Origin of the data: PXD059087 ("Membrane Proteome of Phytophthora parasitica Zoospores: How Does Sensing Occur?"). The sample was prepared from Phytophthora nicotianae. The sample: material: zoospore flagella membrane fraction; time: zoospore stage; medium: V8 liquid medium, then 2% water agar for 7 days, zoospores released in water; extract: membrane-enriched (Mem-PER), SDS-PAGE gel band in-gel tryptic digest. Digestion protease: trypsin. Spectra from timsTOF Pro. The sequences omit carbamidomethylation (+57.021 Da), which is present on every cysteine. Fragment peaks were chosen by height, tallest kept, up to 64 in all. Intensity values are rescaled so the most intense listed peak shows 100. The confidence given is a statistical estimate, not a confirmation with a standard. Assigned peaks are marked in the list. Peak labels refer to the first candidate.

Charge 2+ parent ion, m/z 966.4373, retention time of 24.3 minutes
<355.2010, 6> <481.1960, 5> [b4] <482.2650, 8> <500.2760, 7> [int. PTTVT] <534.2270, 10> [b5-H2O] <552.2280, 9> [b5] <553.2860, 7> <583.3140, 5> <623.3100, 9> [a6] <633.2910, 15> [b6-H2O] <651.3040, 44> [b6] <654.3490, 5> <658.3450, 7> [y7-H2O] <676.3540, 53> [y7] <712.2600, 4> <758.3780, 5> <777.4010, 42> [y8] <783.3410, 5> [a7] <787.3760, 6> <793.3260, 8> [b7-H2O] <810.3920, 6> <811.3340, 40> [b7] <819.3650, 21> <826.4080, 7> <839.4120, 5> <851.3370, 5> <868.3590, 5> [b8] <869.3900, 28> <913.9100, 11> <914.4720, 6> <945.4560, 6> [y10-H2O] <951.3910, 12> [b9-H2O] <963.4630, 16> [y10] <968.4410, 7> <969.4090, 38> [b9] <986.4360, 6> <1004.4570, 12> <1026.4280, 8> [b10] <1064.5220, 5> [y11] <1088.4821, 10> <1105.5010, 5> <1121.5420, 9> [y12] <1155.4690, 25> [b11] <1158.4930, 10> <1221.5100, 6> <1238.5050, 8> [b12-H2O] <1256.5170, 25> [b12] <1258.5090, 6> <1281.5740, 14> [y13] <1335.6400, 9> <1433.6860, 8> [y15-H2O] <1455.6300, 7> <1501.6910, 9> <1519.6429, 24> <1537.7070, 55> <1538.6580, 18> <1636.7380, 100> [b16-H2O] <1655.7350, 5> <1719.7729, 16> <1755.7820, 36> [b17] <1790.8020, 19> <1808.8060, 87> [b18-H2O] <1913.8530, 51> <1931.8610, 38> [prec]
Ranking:
  TYTDAVCGTGETPTTVTAS 0.99
PTMs: only the fixed ones | Calculated monoisotopic mass: 1930.8466 Da | Mass error: +7.0 ppm | Species: Phytophthora nicotianae | Observed mass: 1930.860 Da | Termini: one end was not made by the enzyme | Order not shown by the fragments: T1-D4, P13-T17, A18-S19